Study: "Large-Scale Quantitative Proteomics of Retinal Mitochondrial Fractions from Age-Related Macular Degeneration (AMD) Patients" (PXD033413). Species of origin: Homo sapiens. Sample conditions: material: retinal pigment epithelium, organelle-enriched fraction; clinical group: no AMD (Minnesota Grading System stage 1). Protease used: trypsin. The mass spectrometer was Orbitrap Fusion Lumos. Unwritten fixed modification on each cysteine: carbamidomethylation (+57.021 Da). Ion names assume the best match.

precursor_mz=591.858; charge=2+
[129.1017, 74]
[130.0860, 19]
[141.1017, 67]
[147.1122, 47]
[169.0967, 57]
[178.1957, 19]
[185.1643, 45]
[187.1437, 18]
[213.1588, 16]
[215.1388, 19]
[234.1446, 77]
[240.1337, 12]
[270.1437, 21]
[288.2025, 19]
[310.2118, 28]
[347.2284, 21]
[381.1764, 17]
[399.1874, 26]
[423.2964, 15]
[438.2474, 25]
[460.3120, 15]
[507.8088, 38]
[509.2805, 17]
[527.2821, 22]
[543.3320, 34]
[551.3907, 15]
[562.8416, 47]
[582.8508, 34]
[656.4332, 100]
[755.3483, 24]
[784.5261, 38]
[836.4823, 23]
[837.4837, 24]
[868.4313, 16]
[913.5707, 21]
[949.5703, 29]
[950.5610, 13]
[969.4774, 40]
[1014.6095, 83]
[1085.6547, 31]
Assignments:
y1 +K	147.11
y2 +S	234.14
y3 +L	347.23
y4 +L	460.31
y6 +PV	656.43
y7 +K	784.53
y8 +E	913.57
y9 +T	1014.61
y9++	507.81
y10 +A	1085.65
y10++	543.33
b2 +PA	169.10
b3 +T	270.14
b4 +E	399.19
b5 +K	527.28
b8 +PVL	836.48
b9 +L	949.57
y1-H2O	129.10
y1-NH3	130.09
b4-H2O	381.18
a2	141.10
p-H2O++	582.85
int. VL-CO	185.16
int. VL	213.16
int. PVL	310.21
int. PVLL	423.30
b8 isotope	837.48
Proposed sequence: PATEKPVLLSK
Est. probability: 99%
Calculated monoisotopic mass: 1181.7020 Da
Matched intensity: 78%
Protein match: Hypoxia up-regulated protein 1 (HYOU1, Q9Y4L1)
Protein's organism: Homo sapiens
Precursor neutral mass: 1181.701 Da
Cleavage: one end was not made by the enzyme